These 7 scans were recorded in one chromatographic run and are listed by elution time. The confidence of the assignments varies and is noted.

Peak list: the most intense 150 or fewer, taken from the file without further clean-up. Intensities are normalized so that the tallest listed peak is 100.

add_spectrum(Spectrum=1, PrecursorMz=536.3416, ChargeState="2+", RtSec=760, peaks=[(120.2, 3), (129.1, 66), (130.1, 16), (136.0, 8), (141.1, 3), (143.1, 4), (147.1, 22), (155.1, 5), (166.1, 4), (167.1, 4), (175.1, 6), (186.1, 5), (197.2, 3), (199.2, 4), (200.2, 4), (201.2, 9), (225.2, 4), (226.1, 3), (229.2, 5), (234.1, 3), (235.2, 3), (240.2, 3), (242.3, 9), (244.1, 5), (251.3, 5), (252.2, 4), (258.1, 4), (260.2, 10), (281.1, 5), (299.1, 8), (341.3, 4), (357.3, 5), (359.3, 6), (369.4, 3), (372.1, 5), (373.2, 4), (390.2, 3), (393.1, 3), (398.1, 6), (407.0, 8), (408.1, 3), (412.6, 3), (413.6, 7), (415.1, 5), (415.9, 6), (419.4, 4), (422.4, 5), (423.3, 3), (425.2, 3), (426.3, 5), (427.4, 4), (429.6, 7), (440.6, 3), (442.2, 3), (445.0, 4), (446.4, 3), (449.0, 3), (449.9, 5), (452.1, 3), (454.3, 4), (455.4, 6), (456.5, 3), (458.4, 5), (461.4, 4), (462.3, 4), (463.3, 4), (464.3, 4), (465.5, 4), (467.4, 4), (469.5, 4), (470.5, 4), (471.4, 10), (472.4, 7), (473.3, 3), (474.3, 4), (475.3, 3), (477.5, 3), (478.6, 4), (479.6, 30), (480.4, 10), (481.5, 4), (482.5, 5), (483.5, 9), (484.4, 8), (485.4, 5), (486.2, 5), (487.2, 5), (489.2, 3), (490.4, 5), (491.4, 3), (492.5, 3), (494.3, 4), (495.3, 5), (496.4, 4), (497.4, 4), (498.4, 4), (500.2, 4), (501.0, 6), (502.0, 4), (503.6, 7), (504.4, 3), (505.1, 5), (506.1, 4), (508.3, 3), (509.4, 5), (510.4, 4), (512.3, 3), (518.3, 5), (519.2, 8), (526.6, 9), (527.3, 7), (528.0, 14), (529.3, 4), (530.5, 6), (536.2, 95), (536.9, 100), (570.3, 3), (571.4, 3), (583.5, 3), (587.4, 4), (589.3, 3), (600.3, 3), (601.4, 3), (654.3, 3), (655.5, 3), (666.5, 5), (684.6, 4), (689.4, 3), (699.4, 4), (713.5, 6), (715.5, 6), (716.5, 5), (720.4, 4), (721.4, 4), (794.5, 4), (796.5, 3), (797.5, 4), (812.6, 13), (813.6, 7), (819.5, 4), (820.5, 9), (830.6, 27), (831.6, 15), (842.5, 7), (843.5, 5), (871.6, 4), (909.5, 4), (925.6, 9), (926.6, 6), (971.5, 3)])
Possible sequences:
1. LKDKEVVLK, 0.98
Formula: C49H90N12O14; Calculated monoisotopic mass: 1070.6699 Da; Measured neutral mass: 1070.669 Da
Ions assigned:
  129.1 y1-H2O
  147.1 y1
  225.2 b2-NH3
  242.3 b2
  260.2 y2
  341.3 y3-H2O
  357.3 b3
  359.3 y3
  415.9 y7²⁺
  458.4 y4
  479.6 y8²⁺
  527.3 precursor-H2O²⁺
  570.3 y5-NH3
  587.4 y5
  713.5 b6
  715.5 y6
  794.5 b7-H2O
  812.6 b7
  830.6 y7
  831.6 y7 isotope
  925.6 b8
  926.6 b8 isotope

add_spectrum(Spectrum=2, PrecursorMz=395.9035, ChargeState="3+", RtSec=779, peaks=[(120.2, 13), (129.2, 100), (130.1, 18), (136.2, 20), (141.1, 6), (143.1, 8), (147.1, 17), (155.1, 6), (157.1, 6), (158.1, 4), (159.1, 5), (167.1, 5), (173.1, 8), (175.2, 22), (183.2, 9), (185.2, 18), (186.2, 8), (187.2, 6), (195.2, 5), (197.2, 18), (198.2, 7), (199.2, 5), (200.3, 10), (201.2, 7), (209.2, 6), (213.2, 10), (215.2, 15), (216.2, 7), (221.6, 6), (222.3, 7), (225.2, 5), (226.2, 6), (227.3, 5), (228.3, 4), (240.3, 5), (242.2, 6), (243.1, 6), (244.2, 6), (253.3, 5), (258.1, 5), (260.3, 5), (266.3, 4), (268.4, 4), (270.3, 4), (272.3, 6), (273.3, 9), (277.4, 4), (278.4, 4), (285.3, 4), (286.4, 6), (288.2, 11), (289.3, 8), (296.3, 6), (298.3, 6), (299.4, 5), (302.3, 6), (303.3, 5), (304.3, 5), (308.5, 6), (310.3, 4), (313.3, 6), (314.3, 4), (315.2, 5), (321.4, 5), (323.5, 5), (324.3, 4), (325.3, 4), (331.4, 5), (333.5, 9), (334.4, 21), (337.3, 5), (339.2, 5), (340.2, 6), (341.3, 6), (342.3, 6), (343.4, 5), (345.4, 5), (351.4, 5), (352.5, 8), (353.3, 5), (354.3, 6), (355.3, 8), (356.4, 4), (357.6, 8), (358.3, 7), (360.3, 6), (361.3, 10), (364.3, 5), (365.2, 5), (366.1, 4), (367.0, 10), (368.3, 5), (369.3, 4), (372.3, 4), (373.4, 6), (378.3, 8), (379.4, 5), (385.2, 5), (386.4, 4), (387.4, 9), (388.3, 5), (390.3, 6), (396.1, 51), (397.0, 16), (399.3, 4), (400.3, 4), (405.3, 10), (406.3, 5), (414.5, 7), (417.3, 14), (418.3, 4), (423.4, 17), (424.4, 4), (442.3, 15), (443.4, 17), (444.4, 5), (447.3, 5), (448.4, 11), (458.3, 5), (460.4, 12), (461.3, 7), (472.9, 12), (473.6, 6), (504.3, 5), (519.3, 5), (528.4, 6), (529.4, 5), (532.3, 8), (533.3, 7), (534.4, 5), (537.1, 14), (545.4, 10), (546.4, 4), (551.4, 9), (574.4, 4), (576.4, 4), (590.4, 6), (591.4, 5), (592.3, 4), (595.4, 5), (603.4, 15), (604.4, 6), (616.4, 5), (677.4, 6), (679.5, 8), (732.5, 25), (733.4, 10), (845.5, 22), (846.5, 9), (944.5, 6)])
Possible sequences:
1. IKVLEADKNR, 0.99
Formula: C51H92N16O16; Calculated monoisotopic mass: 1184.6877 Da; Measured neutral mass: 1184.689 Da
Ions assigned:
  175.2 y1
  242.2 b2
  341.3 b3
  367.0 y6²⁺
  417.3 y3
  418.3 y3 isotope
  423.4 y7²⁺
  472.9 y8²⁺
  532.3 y4
  537.1 y9²⁺
  603.4 y5
  604.4 y5 isotope
  732.5 y6
  733.4 y6 isotope
  845.5 y7
  846.5 y7 isotope
  944.5 y8

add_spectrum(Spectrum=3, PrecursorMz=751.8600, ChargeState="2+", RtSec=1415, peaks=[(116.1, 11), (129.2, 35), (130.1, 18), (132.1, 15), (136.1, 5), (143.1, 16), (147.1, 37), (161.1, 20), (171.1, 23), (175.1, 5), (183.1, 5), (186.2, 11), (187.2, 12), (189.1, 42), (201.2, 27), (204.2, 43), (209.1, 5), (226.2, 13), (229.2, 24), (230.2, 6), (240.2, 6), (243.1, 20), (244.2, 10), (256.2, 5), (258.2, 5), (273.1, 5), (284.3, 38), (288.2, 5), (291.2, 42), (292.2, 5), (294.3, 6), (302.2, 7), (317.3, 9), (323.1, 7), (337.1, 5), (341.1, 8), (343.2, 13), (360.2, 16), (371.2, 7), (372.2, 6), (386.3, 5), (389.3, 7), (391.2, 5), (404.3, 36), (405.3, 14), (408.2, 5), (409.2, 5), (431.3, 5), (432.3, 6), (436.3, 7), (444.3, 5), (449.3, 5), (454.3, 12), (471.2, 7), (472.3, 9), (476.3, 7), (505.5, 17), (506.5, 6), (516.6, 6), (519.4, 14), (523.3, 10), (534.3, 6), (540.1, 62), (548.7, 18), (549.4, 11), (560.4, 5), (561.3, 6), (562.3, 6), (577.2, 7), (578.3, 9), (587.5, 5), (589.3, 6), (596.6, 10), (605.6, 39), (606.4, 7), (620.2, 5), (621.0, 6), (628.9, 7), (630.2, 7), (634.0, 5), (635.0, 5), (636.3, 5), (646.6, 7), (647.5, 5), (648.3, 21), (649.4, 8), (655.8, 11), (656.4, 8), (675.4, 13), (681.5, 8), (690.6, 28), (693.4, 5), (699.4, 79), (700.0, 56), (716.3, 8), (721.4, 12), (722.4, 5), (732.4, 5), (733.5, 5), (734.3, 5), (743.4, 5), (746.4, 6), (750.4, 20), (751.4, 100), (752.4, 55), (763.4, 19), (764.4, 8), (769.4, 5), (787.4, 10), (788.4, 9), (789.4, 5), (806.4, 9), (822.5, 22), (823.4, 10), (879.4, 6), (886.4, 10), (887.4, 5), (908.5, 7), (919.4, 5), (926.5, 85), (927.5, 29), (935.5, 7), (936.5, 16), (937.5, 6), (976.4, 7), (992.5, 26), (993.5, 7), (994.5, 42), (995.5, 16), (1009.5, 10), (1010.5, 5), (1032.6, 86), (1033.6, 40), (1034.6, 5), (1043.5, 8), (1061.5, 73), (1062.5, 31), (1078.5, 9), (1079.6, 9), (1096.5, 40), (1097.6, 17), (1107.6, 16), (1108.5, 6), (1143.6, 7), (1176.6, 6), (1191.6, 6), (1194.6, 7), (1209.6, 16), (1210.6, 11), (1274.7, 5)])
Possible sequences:
1. VENQPITC(+57.02)EDAVK, 0.90
Formula: C62H103N17O24S; Calculated monoisotopic mass: 1501.7083 Da; Measured neutral mass: 1501.705 Da
Ions assigned:
  129.2 y1-H2O
  147.1 y1
  201.2 a2
  229.2 b2
  317.3 y3
  343.2 b3
  432.3 y4
  454.3 b4-NH3
  471.2 b4
  561.3 y5
  681.5 b6
  721.4 y6
  722.4 y6 isotope
  822.5 y7
  823.4 y7 isotope
  935.5 y8
  1032.6 y9
  1033.6 y9 isotope
  1143.6 y10-NH3
  1274.7 y11

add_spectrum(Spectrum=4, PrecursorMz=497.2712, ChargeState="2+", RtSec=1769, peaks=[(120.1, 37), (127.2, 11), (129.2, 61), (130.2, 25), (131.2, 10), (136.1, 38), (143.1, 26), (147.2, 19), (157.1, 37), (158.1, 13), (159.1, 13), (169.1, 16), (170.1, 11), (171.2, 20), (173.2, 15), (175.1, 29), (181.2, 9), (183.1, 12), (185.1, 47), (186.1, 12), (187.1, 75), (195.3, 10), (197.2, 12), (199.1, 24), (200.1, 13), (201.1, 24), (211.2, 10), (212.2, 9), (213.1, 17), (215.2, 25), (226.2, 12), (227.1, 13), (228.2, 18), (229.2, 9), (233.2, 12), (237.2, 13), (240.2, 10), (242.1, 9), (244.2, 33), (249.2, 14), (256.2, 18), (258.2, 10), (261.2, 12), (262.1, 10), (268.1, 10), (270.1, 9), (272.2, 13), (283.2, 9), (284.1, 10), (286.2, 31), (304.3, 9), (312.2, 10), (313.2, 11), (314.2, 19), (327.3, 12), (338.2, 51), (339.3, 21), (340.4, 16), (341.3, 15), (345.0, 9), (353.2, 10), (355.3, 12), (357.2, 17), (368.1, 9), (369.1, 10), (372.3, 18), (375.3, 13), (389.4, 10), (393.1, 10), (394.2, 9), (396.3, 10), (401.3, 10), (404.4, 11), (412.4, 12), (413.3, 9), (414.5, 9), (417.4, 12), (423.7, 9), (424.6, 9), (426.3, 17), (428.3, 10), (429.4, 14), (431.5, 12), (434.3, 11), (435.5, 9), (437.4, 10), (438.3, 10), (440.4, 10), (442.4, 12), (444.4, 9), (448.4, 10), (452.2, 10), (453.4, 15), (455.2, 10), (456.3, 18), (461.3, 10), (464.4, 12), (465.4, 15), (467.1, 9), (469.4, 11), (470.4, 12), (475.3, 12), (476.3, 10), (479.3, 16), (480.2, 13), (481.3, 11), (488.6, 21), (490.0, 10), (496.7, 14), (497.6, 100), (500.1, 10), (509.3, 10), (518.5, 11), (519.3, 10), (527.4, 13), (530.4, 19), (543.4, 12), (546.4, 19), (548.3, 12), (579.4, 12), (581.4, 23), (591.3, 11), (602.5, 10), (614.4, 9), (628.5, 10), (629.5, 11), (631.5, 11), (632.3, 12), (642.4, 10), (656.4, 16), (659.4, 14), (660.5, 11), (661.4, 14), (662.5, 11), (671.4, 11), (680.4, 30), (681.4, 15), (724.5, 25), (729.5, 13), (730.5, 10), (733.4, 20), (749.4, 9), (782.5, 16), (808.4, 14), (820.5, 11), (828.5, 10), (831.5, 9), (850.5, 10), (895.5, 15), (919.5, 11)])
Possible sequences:
1. (+42.01)-TGIVKDYR, 0.95
Formula: C44H72N12O14; Calculated monoisotopic mass: 992.5291 Da; Measured neutral mass: 992.528 Da
Ions assigned:
  136.1 Imm-Y
  157.1 y1-H2O
  173.2 a2
  175.1 y1
  183.1 b2-H2O
  201.1 b2
  286.2 a3
  314.2 b3
  338.2 y2
  581.4 y4
  656.4 b6
  680.4 y5
  681.4 y5 isotope
  850.5 y7

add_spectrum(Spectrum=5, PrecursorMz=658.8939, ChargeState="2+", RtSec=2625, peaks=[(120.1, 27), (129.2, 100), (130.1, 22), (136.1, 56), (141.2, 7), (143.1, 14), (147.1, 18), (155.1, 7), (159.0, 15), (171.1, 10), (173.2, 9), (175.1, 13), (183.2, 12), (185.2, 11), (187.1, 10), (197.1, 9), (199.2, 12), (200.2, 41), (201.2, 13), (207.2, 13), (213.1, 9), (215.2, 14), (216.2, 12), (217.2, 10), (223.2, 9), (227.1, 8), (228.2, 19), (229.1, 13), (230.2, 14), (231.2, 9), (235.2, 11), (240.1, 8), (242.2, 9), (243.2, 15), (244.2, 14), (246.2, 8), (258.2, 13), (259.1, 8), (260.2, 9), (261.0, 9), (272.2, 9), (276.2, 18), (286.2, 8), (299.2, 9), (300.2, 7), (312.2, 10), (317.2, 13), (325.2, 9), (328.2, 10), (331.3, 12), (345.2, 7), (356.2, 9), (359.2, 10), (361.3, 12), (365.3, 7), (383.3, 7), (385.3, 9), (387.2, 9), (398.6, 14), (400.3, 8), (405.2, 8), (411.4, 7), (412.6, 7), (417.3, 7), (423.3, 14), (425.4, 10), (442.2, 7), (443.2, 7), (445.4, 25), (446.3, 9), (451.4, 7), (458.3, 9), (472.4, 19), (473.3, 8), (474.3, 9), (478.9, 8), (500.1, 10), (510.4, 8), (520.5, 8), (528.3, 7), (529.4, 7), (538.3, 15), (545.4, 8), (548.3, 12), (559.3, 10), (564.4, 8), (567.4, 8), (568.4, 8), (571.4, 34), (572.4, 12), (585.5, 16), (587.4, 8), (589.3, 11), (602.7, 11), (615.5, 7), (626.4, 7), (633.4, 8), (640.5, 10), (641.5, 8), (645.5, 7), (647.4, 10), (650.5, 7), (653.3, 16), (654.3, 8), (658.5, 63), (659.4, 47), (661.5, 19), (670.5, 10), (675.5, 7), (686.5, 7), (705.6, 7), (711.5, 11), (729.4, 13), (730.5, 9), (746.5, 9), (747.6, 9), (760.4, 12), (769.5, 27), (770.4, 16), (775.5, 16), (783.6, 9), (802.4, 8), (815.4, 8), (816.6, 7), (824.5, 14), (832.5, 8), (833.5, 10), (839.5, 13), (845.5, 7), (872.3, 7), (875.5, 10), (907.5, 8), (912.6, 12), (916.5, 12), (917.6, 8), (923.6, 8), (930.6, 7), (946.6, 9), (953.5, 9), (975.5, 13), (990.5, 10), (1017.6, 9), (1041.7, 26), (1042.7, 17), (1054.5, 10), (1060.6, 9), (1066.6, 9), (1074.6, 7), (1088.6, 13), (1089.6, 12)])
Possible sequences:
1. FKEEIVPITLK, 0.99
Formula: C63H105N13O17; Calculated monoisotopic mass: 1315.7751 Da; Measured neutral mass: 1315.773 Da
Ions assigned:
  129.2 y1-H2O
  147.1 y1
  242.2 y2-H2O
  258.2 b2-H2O
  260.2 y2
  276.2 b2
  286.2 y5²⁺
  361.3 y3
  387.2 b3-H2O
  405.2 b3
  474.3 y4
  571.4 y5
  572.4 y5 isotope
  647.4 b5
  670.5 y6
  729.4 b6-NH3
  746.5 b6
  783.6 y7
  912.6 y8
  1041.7 y9
  1042.7 y9 isotope

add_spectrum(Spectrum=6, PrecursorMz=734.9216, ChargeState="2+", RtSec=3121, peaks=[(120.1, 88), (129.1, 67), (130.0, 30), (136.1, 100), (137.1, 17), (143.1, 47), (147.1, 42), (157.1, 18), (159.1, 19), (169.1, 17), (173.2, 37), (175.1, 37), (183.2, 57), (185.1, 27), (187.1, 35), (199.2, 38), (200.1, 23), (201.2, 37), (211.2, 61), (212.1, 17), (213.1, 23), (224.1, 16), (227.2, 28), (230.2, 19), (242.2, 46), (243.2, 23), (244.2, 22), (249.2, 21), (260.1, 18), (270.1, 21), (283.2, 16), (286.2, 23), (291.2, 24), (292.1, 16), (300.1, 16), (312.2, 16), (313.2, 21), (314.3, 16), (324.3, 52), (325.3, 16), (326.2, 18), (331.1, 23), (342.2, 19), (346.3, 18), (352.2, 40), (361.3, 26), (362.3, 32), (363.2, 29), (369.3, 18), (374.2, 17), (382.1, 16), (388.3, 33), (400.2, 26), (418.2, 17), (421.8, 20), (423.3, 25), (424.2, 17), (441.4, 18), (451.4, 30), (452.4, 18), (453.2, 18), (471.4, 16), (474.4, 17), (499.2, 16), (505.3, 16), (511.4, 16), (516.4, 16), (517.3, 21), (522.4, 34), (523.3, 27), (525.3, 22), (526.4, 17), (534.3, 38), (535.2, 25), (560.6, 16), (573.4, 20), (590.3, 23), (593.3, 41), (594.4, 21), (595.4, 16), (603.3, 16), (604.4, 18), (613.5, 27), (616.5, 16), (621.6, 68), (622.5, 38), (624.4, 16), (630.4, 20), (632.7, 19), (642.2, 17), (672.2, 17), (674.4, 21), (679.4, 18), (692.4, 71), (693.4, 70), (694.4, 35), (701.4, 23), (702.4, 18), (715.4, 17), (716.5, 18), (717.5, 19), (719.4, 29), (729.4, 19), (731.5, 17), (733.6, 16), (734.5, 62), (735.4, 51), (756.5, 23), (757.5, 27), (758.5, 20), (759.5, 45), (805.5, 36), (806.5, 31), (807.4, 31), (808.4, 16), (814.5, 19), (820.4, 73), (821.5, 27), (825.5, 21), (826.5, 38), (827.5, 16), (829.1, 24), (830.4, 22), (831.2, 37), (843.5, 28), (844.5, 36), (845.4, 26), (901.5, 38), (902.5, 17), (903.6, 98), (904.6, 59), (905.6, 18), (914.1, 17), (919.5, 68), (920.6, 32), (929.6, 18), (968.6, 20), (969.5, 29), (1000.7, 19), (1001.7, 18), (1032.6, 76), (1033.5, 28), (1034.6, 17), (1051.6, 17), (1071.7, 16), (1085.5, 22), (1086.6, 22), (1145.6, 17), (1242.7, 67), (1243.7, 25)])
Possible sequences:
1. IIPLLVTENETAR, 0.98
Formula: C65H113N17O21; Calculated monoisotopic mass: 1467.8297 Da; Measured neutral mass: 1467.829 Da
Ions assigned:
  175.1 y1
  199.2 a2
  227.2 b2
  324.3 b3
  573.4 y10²⁺ or y5-NH3
  590.3 y5
  701.4 y6-H2O
  719.4 y6
  820.4 y7
  821.5 y7 isotope
  919.5 y8
  920.6 y8 isotope
  1032.6 y9
  1033.5 y9 isotope
  1145.6 y10
  1242.7 y11
  1243.7 y11 isotope

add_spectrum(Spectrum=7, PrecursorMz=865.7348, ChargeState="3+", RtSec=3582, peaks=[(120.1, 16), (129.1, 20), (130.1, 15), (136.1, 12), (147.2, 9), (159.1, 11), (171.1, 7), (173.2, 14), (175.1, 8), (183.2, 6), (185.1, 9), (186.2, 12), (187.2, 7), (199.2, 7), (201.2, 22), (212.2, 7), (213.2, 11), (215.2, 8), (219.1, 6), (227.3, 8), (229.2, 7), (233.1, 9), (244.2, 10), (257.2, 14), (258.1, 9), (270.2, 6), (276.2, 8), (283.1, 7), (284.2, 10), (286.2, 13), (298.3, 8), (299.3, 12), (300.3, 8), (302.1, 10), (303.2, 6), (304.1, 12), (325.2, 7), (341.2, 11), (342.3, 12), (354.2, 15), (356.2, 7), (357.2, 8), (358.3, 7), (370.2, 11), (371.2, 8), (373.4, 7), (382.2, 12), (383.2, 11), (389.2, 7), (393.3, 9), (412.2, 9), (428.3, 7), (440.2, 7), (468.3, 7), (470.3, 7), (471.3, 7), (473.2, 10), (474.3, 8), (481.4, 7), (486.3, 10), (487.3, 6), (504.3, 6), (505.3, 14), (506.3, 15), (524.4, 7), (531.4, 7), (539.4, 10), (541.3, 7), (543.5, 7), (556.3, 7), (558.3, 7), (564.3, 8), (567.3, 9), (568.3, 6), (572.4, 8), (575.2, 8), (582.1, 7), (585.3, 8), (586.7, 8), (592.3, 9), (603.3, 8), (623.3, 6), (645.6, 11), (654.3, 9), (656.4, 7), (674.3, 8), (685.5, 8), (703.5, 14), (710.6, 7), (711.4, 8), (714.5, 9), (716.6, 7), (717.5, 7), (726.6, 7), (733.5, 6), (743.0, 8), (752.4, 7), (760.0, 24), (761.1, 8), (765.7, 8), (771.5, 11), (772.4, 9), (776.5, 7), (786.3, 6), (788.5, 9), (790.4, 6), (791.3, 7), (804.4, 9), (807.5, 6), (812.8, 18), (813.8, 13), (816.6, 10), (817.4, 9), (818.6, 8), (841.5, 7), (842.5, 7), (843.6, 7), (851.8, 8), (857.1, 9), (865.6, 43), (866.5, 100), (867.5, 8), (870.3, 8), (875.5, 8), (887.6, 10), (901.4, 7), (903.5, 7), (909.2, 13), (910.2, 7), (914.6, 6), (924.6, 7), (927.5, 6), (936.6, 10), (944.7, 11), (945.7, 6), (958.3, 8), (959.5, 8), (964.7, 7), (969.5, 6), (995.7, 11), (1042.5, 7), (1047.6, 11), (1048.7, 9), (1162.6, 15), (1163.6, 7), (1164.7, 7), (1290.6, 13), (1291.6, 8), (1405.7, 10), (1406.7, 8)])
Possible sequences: unassigned
Measured neutral mass: 2594.183 Da

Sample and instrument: Taxonomy: Exaiptasia diaphana. Experimental condition: material: host tissue fraction (symbionts removed). Protein cleavage by trypsin. Fragment spectra were generated by HCD and measured on Orbitrap Fusion Lumos. Expect fragment mass errors of up to 0.5 m/z.